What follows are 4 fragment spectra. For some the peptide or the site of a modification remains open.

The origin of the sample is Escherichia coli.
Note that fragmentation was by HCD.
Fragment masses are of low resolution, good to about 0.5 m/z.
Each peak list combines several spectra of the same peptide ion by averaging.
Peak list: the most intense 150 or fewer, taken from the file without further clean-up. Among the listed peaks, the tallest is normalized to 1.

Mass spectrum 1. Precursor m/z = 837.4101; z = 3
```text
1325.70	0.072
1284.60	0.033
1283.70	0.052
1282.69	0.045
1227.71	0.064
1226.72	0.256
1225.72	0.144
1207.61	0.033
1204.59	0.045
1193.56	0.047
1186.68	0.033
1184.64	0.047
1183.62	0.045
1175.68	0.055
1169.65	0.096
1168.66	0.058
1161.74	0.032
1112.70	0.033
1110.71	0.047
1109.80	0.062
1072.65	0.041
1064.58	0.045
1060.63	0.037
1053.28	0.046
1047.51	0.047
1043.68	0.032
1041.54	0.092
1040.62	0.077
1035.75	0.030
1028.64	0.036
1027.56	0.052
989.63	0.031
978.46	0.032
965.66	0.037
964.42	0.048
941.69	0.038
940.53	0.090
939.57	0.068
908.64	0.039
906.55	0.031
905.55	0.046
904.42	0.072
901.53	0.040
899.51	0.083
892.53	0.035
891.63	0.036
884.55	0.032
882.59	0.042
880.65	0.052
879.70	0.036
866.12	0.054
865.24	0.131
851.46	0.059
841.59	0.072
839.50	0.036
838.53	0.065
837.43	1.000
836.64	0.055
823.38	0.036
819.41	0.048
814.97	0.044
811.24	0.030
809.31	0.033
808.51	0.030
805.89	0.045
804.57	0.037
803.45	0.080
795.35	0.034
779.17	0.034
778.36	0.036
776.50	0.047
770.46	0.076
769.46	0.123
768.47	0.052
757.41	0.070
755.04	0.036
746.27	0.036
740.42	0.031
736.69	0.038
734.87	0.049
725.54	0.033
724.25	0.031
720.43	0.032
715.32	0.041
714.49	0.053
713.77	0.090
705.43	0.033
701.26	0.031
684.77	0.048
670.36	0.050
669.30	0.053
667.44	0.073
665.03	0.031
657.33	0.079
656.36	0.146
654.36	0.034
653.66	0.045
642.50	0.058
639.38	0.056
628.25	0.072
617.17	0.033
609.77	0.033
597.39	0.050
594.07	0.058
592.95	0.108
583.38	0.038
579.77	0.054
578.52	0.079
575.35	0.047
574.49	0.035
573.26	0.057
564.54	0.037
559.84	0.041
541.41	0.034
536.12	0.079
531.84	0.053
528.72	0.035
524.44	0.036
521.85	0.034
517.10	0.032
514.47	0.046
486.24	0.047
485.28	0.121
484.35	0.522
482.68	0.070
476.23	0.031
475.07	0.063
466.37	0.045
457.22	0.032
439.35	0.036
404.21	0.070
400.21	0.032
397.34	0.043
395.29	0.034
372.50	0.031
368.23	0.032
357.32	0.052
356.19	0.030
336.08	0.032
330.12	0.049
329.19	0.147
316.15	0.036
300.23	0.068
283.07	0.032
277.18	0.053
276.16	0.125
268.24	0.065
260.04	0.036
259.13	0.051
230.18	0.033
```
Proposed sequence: DEELHQVLTQIGSGVFSPEDPGR
Chance of being right: 90%
Chemical formula: C108H168N30O39 | Monoisotopic mass: 2509.2085 Da | Backbone bonds with an ion: 9 of 22
Annotation:
329.19: y3
573.26: y5
757.41: y7
904.42: y8
1204.59: y12
851.46: b7
964.42: b8
1193.56: b10
597.39: b10^2+
1168.66: b22^2+
1047.51: b9-H2O
905.55: y8 isotope

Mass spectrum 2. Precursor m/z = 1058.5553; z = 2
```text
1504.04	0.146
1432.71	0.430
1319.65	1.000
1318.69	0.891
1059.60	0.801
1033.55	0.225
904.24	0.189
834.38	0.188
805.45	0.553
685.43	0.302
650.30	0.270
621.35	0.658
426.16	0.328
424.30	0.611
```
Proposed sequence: LTTIANALGNNIN(deam)GQPVNYK
Chance of being right: 60%
Runners-up: LTTIANALGNNINGQPVN(deam)YK, 30%
Same sequence; the site is what is uncertain.
Annotation under the best match:
424.30: y3
805.45: y7
1033.55: y9
1318.69: y12
685.43: b7

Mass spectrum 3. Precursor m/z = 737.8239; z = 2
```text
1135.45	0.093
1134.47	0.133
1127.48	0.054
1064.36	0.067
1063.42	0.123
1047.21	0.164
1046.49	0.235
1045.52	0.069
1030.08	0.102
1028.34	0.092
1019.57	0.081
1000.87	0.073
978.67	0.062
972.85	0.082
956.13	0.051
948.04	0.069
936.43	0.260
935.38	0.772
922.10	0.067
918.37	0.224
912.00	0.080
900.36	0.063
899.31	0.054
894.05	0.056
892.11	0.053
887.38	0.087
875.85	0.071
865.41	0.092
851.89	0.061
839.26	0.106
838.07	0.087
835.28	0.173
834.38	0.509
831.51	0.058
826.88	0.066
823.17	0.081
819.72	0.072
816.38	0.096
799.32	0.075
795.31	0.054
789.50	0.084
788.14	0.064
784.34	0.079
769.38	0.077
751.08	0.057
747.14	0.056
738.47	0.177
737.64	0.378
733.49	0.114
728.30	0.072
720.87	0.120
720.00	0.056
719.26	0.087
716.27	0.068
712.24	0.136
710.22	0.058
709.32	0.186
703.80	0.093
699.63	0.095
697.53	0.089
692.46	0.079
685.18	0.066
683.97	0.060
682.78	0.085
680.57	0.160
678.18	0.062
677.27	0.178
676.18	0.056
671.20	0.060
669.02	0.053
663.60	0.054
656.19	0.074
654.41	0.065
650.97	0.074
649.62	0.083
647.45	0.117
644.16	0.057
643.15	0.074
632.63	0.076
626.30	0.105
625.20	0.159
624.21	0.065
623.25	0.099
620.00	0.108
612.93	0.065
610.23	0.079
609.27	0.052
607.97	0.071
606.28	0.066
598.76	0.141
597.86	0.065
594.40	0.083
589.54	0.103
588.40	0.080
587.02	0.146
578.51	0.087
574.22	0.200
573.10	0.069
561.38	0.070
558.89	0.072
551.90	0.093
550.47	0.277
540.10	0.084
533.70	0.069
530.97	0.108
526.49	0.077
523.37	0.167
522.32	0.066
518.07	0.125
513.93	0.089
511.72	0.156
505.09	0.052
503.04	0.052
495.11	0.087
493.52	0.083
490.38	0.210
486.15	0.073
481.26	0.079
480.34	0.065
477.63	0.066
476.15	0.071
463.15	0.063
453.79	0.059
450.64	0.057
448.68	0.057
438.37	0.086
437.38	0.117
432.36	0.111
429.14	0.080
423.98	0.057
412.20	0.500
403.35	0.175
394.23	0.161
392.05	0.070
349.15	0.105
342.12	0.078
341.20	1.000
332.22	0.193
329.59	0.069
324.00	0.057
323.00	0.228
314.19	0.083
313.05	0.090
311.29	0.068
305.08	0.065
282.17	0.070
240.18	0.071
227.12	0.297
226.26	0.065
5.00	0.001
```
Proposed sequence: E(pyro)NN(deam)AQTTNESAGQK
Chance of being right: 50%
Runners-up: E(pyro)N(deam)NAQTTNESAGQK, 50%
Same sequence; the site is what is uncertain.
Annotation under the best match:
332.22: y3
403.35: y4
490.38: y5
733.49: y7
834.38: y8
935.38: y9
1063.42: y10
1134.47: y11
226.26: b2
341.20: b3
412.20: b4
540.10: b5
816.38: y8-H2O
1045.52: y10-H2O
1046.49: y10-NH3
323.00: b3-H2O
394.23: b4-H2O
522.32: b5-H2O
623.25: b6-H2O
313.05: a3
523.37: b5-NH3 or y10-H2O^2+
835.28: y8 isotope
936.43: y9 isotope
1064.36: y10 isotope
1135.45: y11 isotope

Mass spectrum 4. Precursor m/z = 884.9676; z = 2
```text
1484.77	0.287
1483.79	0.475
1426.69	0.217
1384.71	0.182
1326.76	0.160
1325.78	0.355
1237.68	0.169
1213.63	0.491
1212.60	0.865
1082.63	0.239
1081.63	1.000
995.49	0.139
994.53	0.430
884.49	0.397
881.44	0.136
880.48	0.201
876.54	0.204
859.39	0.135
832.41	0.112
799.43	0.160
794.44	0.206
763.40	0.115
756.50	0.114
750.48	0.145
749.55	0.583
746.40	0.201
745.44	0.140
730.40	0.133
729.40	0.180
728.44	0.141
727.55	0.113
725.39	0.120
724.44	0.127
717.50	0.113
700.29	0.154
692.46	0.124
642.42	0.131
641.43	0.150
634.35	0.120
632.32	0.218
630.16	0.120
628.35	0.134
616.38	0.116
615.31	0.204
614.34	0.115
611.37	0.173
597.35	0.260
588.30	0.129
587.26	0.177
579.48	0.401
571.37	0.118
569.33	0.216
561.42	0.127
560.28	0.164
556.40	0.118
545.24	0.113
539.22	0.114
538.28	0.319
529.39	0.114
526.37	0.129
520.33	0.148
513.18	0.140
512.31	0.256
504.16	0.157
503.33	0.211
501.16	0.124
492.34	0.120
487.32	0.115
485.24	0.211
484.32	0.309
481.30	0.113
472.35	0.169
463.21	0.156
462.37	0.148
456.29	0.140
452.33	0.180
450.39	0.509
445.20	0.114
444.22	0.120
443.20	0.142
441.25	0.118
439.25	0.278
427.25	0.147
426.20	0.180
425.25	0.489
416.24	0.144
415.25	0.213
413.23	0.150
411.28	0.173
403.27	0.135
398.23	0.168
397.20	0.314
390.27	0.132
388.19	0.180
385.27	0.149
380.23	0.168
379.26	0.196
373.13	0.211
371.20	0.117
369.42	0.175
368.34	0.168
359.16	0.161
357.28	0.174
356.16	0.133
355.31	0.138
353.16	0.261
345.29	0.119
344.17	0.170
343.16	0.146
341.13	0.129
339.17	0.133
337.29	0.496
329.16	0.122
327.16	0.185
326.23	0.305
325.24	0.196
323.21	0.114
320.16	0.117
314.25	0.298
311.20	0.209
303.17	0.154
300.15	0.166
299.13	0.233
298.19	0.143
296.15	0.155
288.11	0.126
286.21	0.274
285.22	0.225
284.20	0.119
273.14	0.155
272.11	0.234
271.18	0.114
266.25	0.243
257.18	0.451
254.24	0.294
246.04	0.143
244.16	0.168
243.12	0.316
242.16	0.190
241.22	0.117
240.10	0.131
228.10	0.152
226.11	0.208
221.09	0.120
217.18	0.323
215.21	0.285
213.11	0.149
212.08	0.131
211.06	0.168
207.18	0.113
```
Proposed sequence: GGAVGTLMSN(deam)MGLELAL(+6)K
Chance of being right: 99%
Chemical formula: C69[13C]6H131N19O25S2 | Monoisotopic mass: 1767.9206 Da | Backbone bonds with an ion: 11 of 17
Annotation:
266.25: y2
337.29: y3
450.39: y4
579.48: y5
692.46: y6
749.55: y7
880.48: y8
1082.63: y10
1213.63: y11
1326.76: y12
1484.77: y14
285.22: b4
443.20: b6
556.40: b7
425.25: b6-H2O
538.28: b7-H2O
257.18: a4
314.25: a5
415.25: a6
426.20: b6-H2O isotope
539.22: b7-H2O isotope
750.48: y7 isotope
881.44: y8 isotope